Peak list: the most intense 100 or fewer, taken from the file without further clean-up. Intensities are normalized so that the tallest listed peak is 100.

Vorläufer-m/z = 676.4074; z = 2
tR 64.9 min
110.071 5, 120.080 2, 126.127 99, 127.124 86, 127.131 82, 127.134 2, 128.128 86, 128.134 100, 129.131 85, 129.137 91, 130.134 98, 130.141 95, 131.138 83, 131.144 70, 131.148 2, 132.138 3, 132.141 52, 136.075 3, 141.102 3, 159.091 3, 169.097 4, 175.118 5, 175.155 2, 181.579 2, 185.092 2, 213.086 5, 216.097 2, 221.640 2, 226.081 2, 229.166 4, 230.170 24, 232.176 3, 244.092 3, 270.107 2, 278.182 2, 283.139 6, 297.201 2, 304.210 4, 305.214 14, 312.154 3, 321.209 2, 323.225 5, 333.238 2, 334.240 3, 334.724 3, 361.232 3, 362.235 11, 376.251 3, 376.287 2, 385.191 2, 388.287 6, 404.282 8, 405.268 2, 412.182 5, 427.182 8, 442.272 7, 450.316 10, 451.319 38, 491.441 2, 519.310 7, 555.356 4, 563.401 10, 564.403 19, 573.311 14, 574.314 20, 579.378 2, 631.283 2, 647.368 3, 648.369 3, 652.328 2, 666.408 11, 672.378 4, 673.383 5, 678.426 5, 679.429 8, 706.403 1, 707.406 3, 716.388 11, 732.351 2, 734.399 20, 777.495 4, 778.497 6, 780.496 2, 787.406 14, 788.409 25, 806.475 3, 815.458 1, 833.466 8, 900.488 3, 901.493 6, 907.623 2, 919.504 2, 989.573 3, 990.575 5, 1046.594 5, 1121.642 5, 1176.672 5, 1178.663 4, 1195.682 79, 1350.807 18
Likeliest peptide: [TMTpro]-GPDVDIK[TMTpro] (0.99)
Chemical formula: C48[13C]14H104N10[15N]4O18 | Precursor mass error: -0.1 ppm | Share of listed intensity explained: 74% | Protein's organism: Mus musculus | Neutral mass: 1350.800 Da
Peak identities: 126.127 is reporter ion; 127.124 is reporter ion; 127.131 is reporter ion; 127.134 is reporter ion; 128.128 is reporter ion; 128.134 is reporter ion; 129.131 is reporter ion; 129.137 is reporter ion; 130.134 is reporter ion; 130.141 is reporter ion; 131.138 is reporter ion; 131.144 is reporter ion; 131.148 is reporter ion; 132.138 is reporter ion; 132.141 is reporter ion; 305.214 is intact tag; 312.154 is internal PDV; 334.240 is a1; 362.235 is b1; 427.182 is internal PDVD; 451.319 is y1; 564.403 is y2; 574.314 is b3; 673.383 is b4; 679.429 is y3; 778.497 is y4; 788.409 is b5; 901.493 is b6; 990.575 is y6
Apparently also in the isolation window: [TMTpro]-VDQSVPANEISQK[TMTpro] (3+), giving 519.310 is b2; 579.378 is y2; 647.368 is b3; 666.408 is y3; 734.399 is b4; 833.466 is b5

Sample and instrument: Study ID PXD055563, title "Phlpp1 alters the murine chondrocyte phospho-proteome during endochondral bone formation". Source species: Mus musculus. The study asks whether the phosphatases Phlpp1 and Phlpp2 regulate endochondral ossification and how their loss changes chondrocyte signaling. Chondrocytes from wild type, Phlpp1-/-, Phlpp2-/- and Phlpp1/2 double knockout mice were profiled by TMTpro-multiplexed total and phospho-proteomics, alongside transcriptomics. Conditions of this sample: material: chondrocytes; extract: total protein (unenriched); fraction: 11. Digested with trypsin. The instrument was Orbitrap Fusion Lumos.